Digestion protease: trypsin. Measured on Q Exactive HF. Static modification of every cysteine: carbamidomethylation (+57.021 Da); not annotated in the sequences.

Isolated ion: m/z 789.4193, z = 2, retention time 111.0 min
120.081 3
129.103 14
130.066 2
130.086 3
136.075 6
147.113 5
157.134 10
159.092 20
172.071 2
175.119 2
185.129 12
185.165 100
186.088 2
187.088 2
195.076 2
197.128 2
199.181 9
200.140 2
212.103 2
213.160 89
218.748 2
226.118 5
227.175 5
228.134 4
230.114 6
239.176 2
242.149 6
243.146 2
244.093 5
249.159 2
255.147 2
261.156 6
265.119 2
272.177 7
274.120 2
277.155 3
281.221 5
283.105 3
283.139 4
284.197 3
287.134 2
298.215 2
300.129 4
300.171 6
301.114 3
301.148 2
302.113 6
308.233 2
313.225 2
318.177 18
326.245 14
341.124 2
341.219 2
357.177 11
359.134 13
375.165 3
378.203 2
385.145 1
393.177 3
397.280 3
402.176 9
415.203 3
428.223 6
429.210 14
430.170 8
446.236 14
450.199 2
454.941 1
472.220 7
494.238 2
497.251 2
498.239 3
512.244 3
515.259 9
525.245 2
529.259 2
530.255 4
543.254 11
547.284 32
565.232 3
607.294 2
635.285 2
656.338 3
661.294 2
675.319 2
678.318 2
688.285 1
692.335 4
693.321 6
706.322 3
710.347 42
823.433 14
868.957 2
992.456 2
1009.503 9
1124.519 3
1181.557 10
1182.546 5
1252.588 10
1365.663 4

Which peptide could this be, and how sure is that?
#1 VIIAGDWIYTQGNK 99%

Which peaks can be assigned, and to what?
y1-H2O: 129.103
y1-NH3: 130.086
immonium Y: 136.075
y1: 147.113
int. IA-CO: 157.134
immonium W: 159.092
int. GN: 172.071
int. IA: 185.129
a2: 185.165
int. QG: 186.088
int. II-CO: 199.181
int. TQ-H2O: 212.103
b2: 213.160
int. II: 227.175
int. TQ: 230.114
int. IAG: 242.149
y2-H2O: 243.146
int. AGD: 244.093
int. IY-CO: 249.159
y2: 261.156
int. YT: 265.119
int. WI-CO: 272.177
int. DW-CO: 274.120
int. IY: 277.155
int. TQG: 287.134
int. QGN: 300.129
int. WI: 300.171
y3-NH3: 301.148
int. DW: 302.113
b3-H2O: 308.233
y3: 318.177
b3: 326.245
int. IAGD: 357.177
int. GDW: 359.134
int. YTQ-H2O: 375.165
int. IYT: 378.203
int. YTQ: 393.177
b4: 397.280
y4-H2O: 428.223
y4-NH3: 429.210
int. AGDW: 430.170
y4: 446.236
int. YTQG: 450.199
int. GDWI: 472.220
y5-NH3: 530.255
y5: 547.284
y6-H2O: 692.335
y6-NH3: 693.321
y6: 710.347
y7: 823.433
y8: 1009.503
y10: 1181.557
y11: 1252.588

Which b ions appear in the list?
b2, b3 and b4.

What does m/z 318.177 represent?
The signal at m/z 318.177 is annotated y3: the last 3 residues (GNK), charge 1+.

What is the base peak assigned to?
Ion a2 is the peak at m/z 185.165: the first 2 residues (VI), charge 1+, minus CO.